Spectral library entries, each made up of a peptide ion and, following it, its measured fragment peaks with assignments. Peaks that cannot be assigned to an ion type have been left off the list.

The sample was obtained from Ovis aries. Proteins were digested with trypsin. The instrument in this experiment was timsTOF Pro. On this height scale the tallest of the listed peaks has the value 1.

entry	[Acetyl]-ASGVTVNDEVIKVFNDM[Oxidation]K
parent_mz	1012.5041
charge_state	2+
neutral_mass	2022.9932
ProductMz, Abund, annotation
258.11, 0.34, b3
294.15, 0.16, y2
345.18, 0.15, y3-CH4SO
357.18, 0.58, b4
440.21, 1.00, b5-H2O
458.23, 0.29, b5
459.22, 0.13, y4-CH4SO
523.23, 0.48, y4
539.28, 0.72, b6-H2O
557.29, 0.43, b6
670.30, 0.74, y5
786.36, 0.15, b8
897.45, 0.39, y7
955.99, 0.48, y17++
1003.49, 0.15, p-H2O++
1003.99, 0.33, p-NH3++
1004.49, 0.63, p-NH3++ isotope
1092.58, 0.13, y9-NH3
1174.65, 0.25, y10-CH4SO
1353.69, 0.14, y11
1467.72, 0.29, y12
1649.80, 0.22, y14-H2O
Conf.: 0.99

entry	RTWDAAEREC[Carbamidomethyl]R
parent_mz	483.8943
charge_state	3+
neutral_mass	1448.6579
ProductMz, Abund, annotation
335.16, 0.14, y2
446.21, 1.00, y7++
464.19, 0.25, y3
477.89, 0.15, p-H2O+++
478.22, 0.71, p-NH3+++
549.25, 0.12, b9-H2O++
558.27, 0.11, b9++
559.26, 0.68, b4
596.76, 0.12, y9++
603.26, 0.10, y4-NH3
630.30, 0.29, b5
638.27, 0.12, b10++
647.29, 0.68, y10++
732.30, 0.11, y5-NH3
803.34, 0.10, y6-NH3
1098.50, 0.11, b9-NH3
Conf.: 0.99